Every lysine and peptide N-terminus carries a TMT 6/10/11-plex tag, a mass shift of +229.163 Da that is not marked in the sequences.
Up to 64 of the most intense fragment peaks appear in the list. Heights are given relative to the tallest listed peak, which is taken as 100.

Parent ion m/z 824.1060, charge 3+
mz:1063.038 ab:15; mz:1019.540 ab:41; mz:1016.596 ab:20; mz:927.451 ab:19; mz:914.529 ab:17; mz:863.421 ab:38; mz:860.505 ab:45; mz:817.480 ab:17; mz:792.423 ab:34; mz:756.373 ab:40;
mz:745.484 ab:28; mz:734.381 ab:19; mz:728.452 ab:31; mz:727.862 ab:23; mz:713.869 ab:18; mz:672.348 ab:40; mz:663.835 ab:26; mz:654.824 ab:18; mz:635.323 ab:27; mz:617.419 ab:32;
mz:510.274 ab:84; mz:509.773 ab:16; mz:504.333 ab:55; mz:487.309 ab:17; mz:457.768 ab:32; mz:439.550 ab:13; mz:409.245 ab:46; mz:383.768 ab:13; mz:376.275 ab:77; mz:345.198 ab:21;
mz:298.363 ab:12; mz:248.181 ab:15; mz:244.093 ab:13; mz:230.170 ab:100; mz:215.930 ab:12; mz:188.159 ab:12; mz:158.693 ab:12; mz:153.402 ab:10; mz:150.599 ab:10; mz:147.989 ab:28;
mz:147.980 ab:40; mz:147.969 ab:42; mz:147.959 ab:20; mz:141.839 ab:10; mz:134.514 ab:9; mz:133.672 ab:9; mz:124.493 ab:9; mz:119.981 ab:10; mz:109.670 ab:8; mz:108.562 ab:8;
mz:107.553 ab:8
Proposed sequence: DKDSDYSGQGVDQLQK
Match confidence: almost certain
Modified residues: only the fixed ones; Matched intensity: 62%; Backbone bonds with an ion: 12 of 15; Protein's organism: Canis lupus; Residues whose order the peaks leave open: K2-D3, S4-D5, Y6-S7
Peak labels: 376.275: y1 +K | 504.333: y2 +Q | 617.419: y3 +L | 745.484: y4 +Q | 860.505: y5 +D | 1016.596: y7 +GV | 345.198: b1 +D | 817.480: b3 +KD | 409.245: b3(2+) | 1019.540: b5 +SD | 510.274: b5(2+) | 635.323: b7(2+) +YS | 663.835: b8(2+) +G | 727.862: b9(2+) +Q | 756.373: b10(2+) +G | 863.421: b12(2+) +VD | 927.451: b13(2+) +Q | 487.309: y2-17 | 728.452: y4-17 | 654.824: b8-18(2+) | 244.093: internal DQ | 230.170: whole tag

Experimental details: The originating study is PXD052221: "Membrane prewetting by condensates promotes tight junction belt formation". Sampled organism(s): Canis lupus familiaris. Conditions of this sample: strain: MDCK-II. Proteins were subjected to digestion with trypsin. Instrument = Orbitrap Fusion Lumos.